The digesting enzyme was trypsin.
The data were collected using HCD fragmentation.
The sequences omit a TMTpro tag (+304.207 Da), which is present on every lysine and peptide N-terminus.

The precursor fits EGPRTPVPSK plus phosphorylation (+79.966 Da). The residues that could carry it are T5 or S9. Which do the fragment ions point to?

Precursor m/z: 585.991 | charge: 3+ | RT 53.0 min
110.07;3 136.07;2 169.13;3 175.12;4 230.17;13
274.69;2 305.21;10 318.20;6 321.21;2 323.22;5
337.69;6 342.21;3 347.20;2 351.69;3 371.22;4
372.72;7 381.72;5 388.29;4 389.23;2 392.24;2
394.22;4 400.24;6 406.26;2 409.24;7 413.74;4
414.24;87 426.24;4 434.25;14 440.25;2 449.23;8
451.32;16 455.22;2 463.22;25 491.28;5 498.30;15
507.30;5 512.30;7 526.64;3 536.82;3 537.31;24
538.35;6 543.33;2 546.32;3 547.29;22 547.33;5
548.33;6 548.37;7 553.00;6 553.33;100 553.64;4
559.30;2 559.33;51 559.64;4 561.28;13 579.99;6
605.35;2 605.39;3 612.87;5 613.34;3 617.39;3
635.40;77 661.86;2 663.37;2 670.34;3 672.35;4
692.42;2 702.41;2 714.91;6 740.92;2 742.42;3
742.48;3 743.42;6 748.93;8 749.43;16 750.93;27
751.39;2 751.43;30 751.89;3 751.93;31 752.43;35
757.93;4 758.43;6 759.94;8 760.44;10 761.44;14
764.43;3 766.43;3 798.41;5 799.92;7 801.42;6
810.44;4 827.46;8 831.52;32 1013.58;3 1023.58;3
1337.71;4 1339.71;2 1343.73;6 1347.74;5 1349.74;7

Take b(5)²⁺ at 463.22, y(3) at 635.40 and y(5) at 831.52: this evidence fits T5 and not S9. Answer: T5 (EGPRT[Phospho]PVPSK).

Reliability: 0.99
Fragment matches: y(1) = 451.32 | y(2) = 538.35 | y(3) = 635.40 | y(3)²⁺ = 318.20 | y(5) = 831.52 | y(9)²⁺ = 661.86 | b(1) = 434.25 | b(2) = 491.28 | b(4)²⁺ = 372.72 | b(5)²⁺ = 463.22 | b(7)²⁺ = 561.28 | y(3)-H2O = 617.39 | y(9)-H3PO4²⁺ = 612.87 | b(5)-H3PO4 = 827.46 | b(5)-H3PO4²⁺ = 414.24 | b(7)-H3PO4 = 1023.58 | b(7)-H3PO4²⁺ = 512.30 | a(1) = 406.26 | prec-H3PO4³⁺ = 553.33 | prec-H2O³⁺ = 579.99 | whole tag = 305.21